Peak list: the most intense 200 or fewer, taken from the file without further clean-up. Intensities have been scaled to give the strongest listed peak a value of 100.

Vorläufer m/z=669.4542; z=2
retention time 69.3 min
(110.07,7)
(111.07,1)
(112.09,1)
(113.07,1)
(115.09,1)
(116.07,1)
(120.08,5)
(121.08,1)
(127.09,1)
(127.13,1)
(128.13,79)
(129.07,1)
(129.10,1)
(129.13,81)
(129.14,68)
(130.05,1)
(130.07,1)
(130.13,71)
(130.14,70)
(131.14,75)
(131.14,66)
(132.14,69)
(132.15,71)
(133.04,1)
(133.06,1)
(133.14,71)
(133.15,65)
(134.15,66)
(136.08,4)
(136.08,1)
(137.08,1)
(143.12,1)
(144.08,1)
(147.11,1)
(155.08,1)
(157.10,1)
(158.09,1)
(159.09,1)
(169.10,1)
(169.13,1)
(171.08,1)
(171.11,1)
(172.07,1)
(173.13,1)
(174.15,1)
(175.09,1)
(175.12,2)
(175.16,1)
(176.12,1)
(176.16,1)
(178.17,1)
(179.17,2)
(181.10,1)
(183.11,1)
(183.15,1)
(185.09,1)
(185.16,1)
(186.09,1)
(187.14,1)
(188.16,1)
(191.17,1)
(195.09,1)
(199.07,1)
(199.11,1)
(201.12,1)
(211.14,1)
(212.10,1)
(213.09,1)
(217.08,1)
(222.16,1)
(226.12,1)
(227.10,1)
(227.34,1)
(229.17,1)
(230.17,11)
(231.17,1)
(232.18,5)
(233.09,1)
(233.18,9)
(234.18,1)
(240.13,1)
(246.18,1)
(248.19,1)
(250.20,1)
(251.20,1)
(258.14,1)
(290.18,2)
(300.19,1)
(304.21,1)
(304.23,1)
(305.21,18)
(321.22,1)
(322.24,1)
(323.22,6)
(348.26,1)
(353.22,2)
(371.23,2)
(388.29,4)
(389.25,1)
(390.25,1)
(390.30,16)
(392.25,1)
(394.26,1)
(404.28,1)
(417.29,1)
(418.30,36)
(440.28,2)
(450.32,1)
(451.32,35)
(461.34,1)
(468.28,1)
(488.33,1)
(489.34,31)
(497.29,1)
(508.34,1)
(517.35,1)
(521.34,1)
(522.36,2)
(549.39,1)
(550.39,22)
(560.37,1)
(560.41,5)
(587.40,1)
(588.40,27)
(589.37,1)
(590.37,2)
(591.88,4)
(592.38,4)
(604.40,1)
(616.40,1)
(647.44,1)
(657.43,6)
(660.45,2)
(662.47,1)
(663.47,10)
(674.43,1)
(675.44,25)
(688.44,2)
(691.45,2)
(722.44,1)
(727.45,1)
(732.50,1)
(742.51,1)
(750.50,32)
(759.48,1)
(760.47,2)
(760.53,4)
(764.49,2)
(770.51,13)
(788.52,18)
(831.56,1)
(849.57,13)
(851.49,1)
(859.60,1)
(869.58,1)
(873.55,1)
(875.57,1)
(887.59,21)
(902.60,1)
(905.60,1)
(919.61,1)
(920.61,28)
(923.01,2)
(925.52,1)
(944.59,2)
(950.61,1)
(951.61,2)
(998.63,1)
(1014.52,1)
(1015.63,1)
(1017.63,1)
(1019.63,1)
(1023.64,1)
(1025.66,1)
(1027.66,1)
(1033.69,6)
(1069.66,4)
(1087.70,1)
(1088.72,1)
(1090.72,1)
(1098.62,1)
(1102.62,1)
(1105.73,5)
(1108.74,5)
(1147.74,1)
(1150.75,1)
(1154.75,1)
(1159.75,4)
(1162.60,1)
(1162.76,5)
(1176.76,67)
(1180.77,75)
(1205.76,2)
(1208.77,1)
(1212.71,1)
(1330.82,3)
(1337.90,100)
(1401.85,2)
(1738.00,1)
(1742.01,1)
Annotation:
451.32 y1 +K(tmtpro)
550.39 y2 +V
663.47 y3 +I
750.50 y4 +S
849.57 y5 +V
920.61 y6 +A
418.30 b1 +(tmtpro)-I
489.34 b2 +A
588.40 b3 +V
675.44 b4 +S
788.52 b5 +I
887.59 b6 +V
732.50 y4-H2O
831.56 y5-H2O
902.60 y6-H2O
657.43 b4-H2O
770.51 b5-H2O
869.58 b6-H2O
390.30 a1
461.34 a2
560.41 a3
647.44 a4
760.53 a5
859.60 a6
660.45 prec-H2O^2+
1337.90 prec
143.12 int(AV-CO)
171.11 int(AV)
173.13 int(SI-CO)
183.11 int(SI-H2O)
201.12 int(SI)
240.13 int(AVS-H2O)
258.14 int(AVS)
300.19 int(VSI)
371.23 int(AVSI)
305.21 whole tag
127.13 reporter ion
128.13 reporter ion
129.13 reporter ion
129.14 reporter ion
130.13 reporter ion
130.14 reporter ion
131.14 reporter ion
131.14 reporter ion
132.14 reporter ion
132.15 reporter ion
133.14 reporter ion
133.15 reporter ion
134.15 reporter ion
Candidate: (tmtpro)-IAVSIVK(tmtpro)
Probability correct: 0.40
Also possible: (tmtpro)-IAVSLVK(tmtpro) (prob. 0.40); (tmtpro)-LAVSLVK(tmtpro) (prob. 0.20)
The sequence fits with Ile and with Leu.
Precursor neutral mass: 1336.894 Da

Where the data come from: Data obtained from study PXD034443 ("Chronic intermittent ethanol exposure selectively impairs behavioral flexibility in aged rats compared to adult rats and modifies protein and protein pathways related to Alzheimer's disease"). The sample comes from Rattus norvegicus. Sample conditions: material: hippocampus; time: aged (70 weeks old at start); tmt mix: ethanol gavage and water gavage rats; fraction: 21. Enzymatic digestion was performed using trypsin. The instrument in this experiment was Q Exactive HF.